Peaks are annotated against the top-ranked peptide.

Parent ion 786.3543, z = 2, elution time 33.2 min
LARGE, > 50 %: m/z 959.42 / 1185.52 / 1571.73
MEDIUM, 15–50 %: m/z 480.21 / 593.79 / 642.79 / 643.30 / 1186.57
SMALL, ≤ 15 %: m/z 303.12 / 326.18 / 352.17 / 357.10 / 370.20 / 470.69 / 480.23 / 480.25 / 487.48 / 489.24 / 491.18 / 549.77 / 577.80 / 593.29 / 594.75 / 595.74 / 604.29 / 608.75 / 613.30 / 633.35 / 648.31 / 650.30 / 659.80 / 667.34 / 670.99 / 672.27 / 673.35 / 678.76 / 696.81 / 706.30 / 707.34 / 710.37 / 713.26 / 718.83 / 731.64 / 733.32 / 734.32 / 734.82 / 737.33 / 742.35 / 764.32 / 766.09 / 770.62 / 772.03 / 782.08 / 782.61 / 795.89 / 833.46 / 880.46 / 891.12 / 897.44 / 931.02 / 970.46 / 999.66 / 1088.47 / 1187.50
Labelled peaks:
604.29	y5
733.32	y6 +E
959.42	y8 +PE
480.21	y8(2+)
1088.47	y9 +E
1185.52	y10 +P
642.79	y11(2+) +V
613.30	b5
710.37	b6 +P
1571.73	precursor
Likeliest peptide: WTVPEPEEDANER
ID confidence: fairly high
Modified residues: none
Calculated monoisotopic mass: 1570.6900 Da
Measured neutral mass: 1570.694 Da

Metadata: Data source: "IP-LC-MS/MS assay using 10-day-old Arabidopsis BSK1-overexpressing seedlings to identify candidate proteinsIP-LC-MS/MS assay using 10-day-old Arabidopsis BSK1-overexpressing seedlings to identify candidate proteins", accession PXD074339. Source species: Arabidopsis thaliana. Proteins were digested with trypsin. Fragmentation by CID; spectra measured on timsTOF Pro.